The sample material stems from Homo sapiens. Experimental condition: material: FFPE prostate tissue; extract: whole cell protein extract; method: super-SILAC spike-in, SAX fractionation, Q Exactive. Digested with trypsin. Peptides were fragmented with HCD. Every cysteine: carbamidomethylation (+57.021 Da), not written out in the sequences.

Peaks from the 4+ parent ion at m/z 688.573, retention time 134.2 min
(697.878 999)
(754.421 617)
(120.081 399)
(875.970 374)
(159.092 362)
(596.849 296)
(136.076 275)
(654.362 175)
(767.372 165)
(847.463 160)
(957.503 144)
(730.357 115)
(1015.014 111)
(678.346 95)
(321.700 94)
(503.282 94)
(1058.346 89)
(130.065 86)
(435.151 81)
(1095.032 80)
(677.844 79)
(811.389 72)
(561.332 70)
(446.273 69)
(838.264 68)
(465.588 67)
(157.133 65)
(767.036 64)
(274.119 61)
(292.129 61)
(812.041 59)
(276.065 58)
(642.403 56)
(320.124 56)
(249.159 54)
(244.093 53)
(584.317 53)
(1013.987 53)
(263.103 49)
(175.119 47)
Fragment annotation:
* 175.12 = y1+ +R
* 446.27 = y4+ +TVA
* 321.70 = y6++ +PV
* 561.33 = y10++
* 596.85 = y11++ +A
* 654.36 = y12++ +D
* 697.88 = y13++ +S
* 465.59 = y13+++
* 754.42 = y14++ +L
* 503.28 = y14+++
* 847.46 = y15++ +W
* 875.97 = y16++ +G
* 584.32 = y16+++
* 957.50 = y17++ +Y
* 1015.01 = y18++ +D
* 1095.03 = y19++ +C
* 730.36 = y19+++
* 811.39 = y21+++ +DQ
* 320.12 = b3+ +N(+0.98)GF
* 435.15 = b4+ +D
* 838.26 = b7+ +QCD
* 1058.35 = b9+ +YG
* 292.13 = a3+
* 244.09 = int DQ
* 263.10 = int FD
* 276.07 = int CD
* 120.08 = F immonium
* 136.08 = Y immonium
* 159.09 = W immonium
Candidate peptides:
#1 N(+0.98)GFDQCDYGWLSDASVRHPVTVAR (prob. 0.99)
Modifications: deamidation on N1
Monoisotopic mass: 2750.2507 Da
Bond coverage: 15 of 23
Order taken from the database: N1-F3, S15-H18, P19-V20, T21-A23